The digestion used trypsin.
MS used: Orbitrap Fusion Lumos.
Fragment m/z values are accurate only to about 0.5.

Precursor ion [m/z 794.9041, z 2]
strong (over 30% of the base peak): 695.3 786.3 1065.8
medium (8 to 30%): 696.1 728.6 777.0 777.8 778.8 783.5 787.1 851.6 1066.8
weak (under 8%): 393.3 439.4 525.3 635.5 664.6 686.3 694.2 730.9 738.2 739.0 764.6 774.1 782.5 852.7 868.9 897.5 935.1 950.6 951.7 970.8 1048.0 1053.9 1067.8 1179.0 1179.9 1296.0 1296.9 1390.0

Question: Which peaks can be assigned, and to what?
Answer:
mz,ion
695.3,y12++
786.3,p-H2O++
1065.8,y9
1066.8,y9 iso1
851.6,y7
764.6,y6
1179.0,y10
950.6,y8
852.7,y7 iso1
635.5,y5
730.9,y13++
1296.0,b12
393.3,b4-H2O

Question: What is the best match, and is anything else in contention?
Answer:
* EAPLIDVSEHGFFK - secure